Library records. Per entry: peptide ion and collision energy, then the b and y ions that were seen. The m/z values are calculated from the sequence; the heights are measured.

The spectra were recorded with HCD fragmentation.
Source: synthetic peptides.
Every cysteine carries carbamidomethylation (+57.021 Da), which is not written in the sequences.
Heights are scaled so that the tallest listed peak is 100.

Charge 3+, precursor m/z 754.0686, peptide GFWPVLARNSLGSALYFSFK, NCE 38
935.515:100.0 = y17++
381.213:67.7 = y3
147.113:65.4 = y1
528.282:64.0 = y4
294.181:58.4 = y2
691.345:39.8 = y5
837.454:33.1 = y15++
886.988:23.7 = y16++
804.429:22.3 = y6
1019.520:20.2 = y9
875.466:16.4 = y7
205.097:13.5 = b2
1489.780:13.1 = y13
780.912:12.3 = y14++
927.520:11.6 = b8
391.176:10.1 = b3

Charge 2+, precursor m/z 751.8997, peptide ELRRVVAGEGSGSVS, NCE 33
687.378:100.0 = y14++
505.791:53.9 = b9++
649.844:52.9 = b13++
699.378:44.4 = b14++
205.118:11.5 = y2
606.328:11.2 = b12++
577.817:8.0 = b11++
1104.564:6.0 = y12
630.836:5.9 = y13++
399.235:5.3 = b3
555.336:5.2 = b4
441.269:5.1 = b8++
750.326:4.0 = y9

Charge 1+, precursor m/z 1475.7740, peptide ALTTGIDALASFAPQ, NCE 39
244.129:100.0 = y2
185.128:51.5 = b2
444.245:40.1 = b5
286.176:29.2 = b3
743.393:26.1 = b8
672.356:25.3 = b7
147.076:24.8 = y1
557.329:13.8 = b6
315.166:6.5 = y3
856.477:4.8 = b9

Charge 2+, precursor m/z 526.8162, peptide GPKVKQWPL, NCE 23
229.155:100.0 = y2
824.478:80.0 = b7
461.269:38.2 = b8++
770.456:16.5 = y6
415.234:15.2 = y3
671.388:14.2 = y5
382.245:13.2 = b4
449.779:12.8 = y7++
638.398:12.3 = b6
283.176:9.5 = b3
898.551:8.7 = y7
412.742:7.5 = b7++
155.081:6.4 = b2
498.305:5.4 = y8++
132.102:3.5 = y1
510.340:3.3 = b5
543.293:2.6 = y4

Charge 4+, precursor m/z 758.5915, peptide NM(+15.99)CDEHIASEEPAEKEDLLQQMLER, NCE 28
850.438:100.0 = y14++
676.345:51.6 = y5
804.403:45.5 = y6
924.093:38.5 = y23+++
1058.515:32.6 = y18++
1022.996:31.1 = y17++
548.286:29.3 = y4
262.086:29.1 = b2
402.126:24.7 = b6++
567.294:22.8 = y14+++
458.668:22.0 = b7++
666.745:20.8 = b11++
917.487:17.6 = y7
417.246:17.5 = y3
175.119:16.3 = y1
494.187:16.1 = b8++
803.245:15.8 = b6
914.959:13.5 = y15++
304.162:12.9 = y2
1057.936:11.3 = b18++
602.224:10.2 = b10++
801.911:9.8 = y13++
1030.571:8.1 = y8
1114.478:8.0 = b19++
402.705:7.9 = y6++
979.480:7.7 = y16++
870.750:7.6 = y22+++
1274.641:7.5 = y10
789.393:7.2 = y20+++
766.393:7.1 = y12++
987.366:6.8 = b8
701.872:6.5 = y11++
667.932:6.5 = b17+++
1001.394:6.1 = b17++
537.703:5.7 = b9++
1145.598:5.5 = y9
537.143:4.7 = b4
815.311:4.4 = b14++
832.408:4.1 = y21+++
916.329:3.9 = b7
973.105:3.7 = y24+++
459.247:3.3 = y7++
705.626:3.2 = b18+++
468.250:2.9 = y11+++
715.272:2.6 = b12++
274.647:2.3 = y4++

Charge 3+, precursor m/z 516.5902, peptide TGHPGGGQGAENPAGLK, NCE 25
728.394:100.0 = y7
485.308:95.5 = y5
599.351:86.9 = y6
856.452:56.4 = y9
749.333:44.7 = b9
346.659:38.6 = b8++
692.311:38.5 = b8
375.170:29.6 = b9++
147.113:27.8 = y1
410.688:26.2 = b10++
475.210:26.2 = b11++
799.431:24.9 = y8
296.135:22.9 = b3
532.231:22.6 = b12++
820.370:21.5 = b10
428.730:21.3 = y9++
564.253:21.2 = b7
317.218:16.6 = y3
243.158:16.3 = y5++
695.347:14.0 = y15++
626.818:11.2 = y14++
300.179:10.9 = y6++
364.701:10.1 = y7++
400.219:10.1 = y8++
159.076:8.9 = b2
388.255:7.7 = y4
578.291:7.6 = y13++
260.197:5.1 = y2

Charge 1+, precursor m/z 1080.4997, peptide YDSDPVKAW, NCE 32
404.229:100.0 = y3
876.410:79.8 = b8
600.350:74.7 = y5
677.278:69.6 = b6
481.157:69.4 = b4
578.209:50.6 = b5
279.098:30.9 = b2
805.373:19.4 = b7
802.409:11.9 = y7
366.130:8.7 = b3
503.298:5.1 = y4

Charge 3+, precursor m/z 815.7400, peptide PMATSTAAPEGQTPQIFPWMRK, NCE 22
857.940:100.0 = y14++
1109.060:82.0 = y20++
893.459:76.2 = y15++
229.101:69.7 = b2
1073.541:59.4 = y19++
300.138:55.8 = b3
601.829:52.5 = y9++
979.501:51.9 = y17++
928.977:48.6 = y16++
717.386:48.5 = y5
1174.580:46.7 = y21++
809.414:40.8 = y13++
864.455:35.4 = y6
1202.650:31.4 = y9
660.302:28.4 = b7
731.339:26.1 = b8
401.185:24.5 = b4
744.893:20.7 = y12++
652.353:18.8 = y10++
488.217:18.6 = b5
147.113:15.1 = y1
359.197:13.3 = y5++

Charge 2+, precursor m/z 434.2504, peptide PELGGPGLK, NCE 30
641.398:100.0 = y7
227.103:76.7 = b2
770.441:76.1 = y8
147.113:70.1 = y1
528.314:48.2 = y6
608.304:14.4 = b7
414.271:12.0 = y4
471.293:11.5 = y5
340.187:10.6 = b3
260.197:7.9 = y2

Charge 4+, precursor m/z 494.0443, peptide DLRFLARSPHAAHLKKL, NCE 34
132.102:100.0 = y1
597.331:60.6 = b10++
668.368:49.4 = b12++
736.897:40.4 = b13++
632.849:37.4 = b11++
260.197:35.4 = y2
398.556:35.0 = b10+++
319.721:24.0 = y5++
571.994:22.2 = b15+++
229.118:19.4 = b2
388.292:18.0 = y3
529.295:17.7 = b14+++
528.801:17.6 = b9++
491.600:15.7 = b13+++
793.439:15.6 = b14++
614.692:14.4 = b16+++
422.235:13.7 = b11+++
857.487:12.5 = b15++
582.353:12.3 = y15+++
445.914:11.2 = b12+++
480.275:10.9 = b8++
390.758:10.2 = y7++
638.435:8.7 = y5
355.240:6.7 = y6++
501.376:5.9 = y4

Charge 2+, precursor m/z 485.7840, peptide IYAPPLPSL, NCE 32
316.187:100.0 = y3
219.134:37.9 = y2
655.381:33.0 = b6
429.271:31.9 = y4
623.376:28.6 = y6
277.155:28.3 = b2
132.102:19.7 = y1
542.297:18.2 = b5
445.245:11.7 = b4
348.192:6.9 = b3
694.413:3.4 = y7

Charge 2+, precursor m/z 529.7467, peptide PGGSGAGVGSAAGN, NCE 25
133.061:100.0 = y1
583.283:99.9 = b8
190.082:99.8 = y2
476.210:89.8 = y6
869.411:73.5 = b12
261.119:53.0 = y3
798.374:45.4 = b11
926.433:39.5 = b13
427.194:29.2 = b6
332.156:19.0 = y4
632.300:17.0 = y8
727.337:14.6 = b10
640.305:13.0 = b9
484.215:12.4 = b7
299.135:11.8 = b4
419.188:11.4 = y5
575.278:10.0 = y7
356.156:4.9 = b5
703.337:4.2 = y9
760.358:4.0 = y10
212.103:3.7 = b3
155.081:1.3 = b2

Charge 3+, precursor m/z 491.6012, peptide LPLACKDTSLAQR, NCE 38
175.119:100.0 = y1
790.405:78.7 = y7
211.144:66.2 = b2
675.378:59.9 = y6
374.215:57.8 = y3
574.331:48.4 = y5
631.830:47.8 = y11++
918.500:37.4 = y8
539.769:36.2 = y9++
487.299:33.9 = y4
680.356:29.2 = y12++
459.754:28.9 = y8++
1149.568:24.7 = y10
1078.531:16.4 = y9

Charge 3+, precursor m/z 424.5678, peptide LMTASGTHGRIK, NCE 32
514.286:100.0 = y10++
428.243:57.7 = y8++
855.480:53.3 = y8
463.762:44.4 = y9++
610.378:42.1 = y5
473.319:37.4 = y4
579.806:29.6 = y11++
768.448:25.8 = y7
305.693:19.7 = y5++
926.517:18.1 = y9
245.132:14.5 = b2
384.727:14.0 = y7++
147.113:9.6 = y1
711.426:9.6 = y6
356.217:9.3 = y6++
1027.564:5.0 = y10
416.298:4.9 = y3
506.753:2.9 = b10++
260.197:2.8 = y2
346.180:2.2 = b3